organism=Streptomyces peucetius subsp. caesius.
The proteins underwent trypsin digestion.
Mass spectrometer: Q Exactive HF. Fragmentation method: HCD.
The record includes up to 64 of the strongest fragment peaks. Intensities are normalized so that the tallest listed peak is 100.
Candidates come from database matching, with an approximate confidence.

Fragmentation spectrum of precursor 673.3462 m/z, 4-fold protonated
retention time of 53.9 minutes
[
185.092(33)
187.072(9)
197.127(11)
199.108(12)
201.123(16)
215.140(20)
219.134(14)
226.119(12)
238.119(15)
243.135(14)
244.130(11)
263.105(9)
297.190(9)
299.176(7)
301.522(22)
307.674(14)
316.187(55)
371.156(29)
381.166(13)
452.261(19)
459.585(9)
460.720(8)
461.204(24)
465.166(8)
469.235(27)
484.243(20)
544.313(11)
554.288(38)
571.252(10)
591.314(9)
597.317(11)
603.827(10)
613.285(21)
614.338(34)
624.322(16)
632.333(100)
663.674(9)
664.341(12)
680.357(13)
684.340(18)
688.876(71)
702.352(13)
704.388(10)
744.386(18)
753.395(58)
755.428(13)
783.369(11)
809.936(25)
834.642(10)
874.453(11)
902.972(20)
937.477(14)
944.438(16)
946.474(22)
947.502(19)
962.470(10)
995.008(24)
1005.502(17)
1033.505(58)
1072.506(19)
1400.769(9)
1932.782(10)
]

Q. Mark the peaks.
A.
614.338: y5+
307.674: y5++
937.477: y8+ +HGE
469.235: y8++
554.288: y10++ +GI
603.827: y11++ +V
632.333: y12++ +G
688.876: y13++ +L
459.585: y13+++
753.395: y14++ +E
809.936: y15++ +L
874.453: y16++ +E
902.972: y17++ +G
946.474: y18++ +S
995.008: y19++ +P
663.674: y19+++
226.119: b3+ +AGP
702.352: b7+
1072.506: b11+
597.317: y5-NH3+
783.369: y7-NH3+
460.720: y8-NH3++
1033.505: y9-NH3+
680.357: y13-NH3++
744.386: y14-H2O++
571.252: b6-H2O+
684.340: b7-H2O+
185.092: int. PS
187.072: int. GE
199.108: int. PT
215.140: int. EL-CO
243.135: int. EL
263.105: int. FD
371.156: int. PSGE
461.204: int. PTFD
484.243: int. PSGEL
613.285: int. PSGELE

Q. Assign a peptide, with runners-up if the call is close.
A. AGPTFDLPSGELELGVGIHGEPGRER [99%]

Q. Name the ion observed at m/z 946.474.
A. The ion observed at m/z 946.474 is y18++. It represents the last 18 residues (SGELELGVGIHGEPGRER), charge 2+.

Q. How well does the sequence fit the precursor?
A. The calculated value is m/z 673.3438, and the resulting error is +3.6 ppm.